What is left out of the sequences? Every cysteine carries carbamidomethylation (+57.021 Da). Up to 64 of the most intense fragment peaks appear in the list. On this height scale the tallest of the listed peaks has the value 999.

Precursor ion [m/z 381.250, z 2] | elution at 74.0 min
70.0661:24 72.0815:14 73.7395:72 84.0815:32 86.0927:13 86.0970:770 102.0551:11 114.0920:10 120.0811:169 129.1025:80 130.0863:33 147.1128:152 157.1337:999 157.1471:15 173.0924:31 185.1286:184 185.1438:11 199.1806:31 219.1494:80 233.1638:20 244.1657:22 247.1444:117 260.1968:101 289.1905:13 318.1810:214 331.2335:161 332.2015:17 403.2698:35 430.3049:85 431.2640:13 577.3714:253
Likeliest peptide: AIFVALK, probability 95%
Modified residues: none
Chemical formula: C38H64N8O8
Intensity explained: 93%
Backbone bonds with an ion: 5 of 6
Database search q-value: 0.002
From protein: Adenylyl cyclase-associated protein (NEMVEDRAFT_v1g161560, A7RQH5)
Residues: 184-190
Peak annotations: y1 (147.1128), y2 (260.1968), y3 (331.2335), y4 (430.3049), y5 (577.3714), y5²⁺ (289.1905), b2 (185.1286), b3 (332.2015), b4 (431.2640), y1-H2O (129.1025), y1-NH3 (130.0863), a2 (157.1337), a4 (403.2698), int. FV-CO (219.1494), int. FV (247.1444), int. FVA (318.1810), immonium V (72.0815), immonium K-NH3 (84.0815), immonium L/I (86.0970), immonium F (120.0811)

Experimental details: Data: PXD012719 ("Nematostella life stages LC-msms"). The sample was sourced from Nematostella vectensis. Protein cleavage by trypsin. The instrument in this experiment was Q Exactive; ions were fragmented by HCD.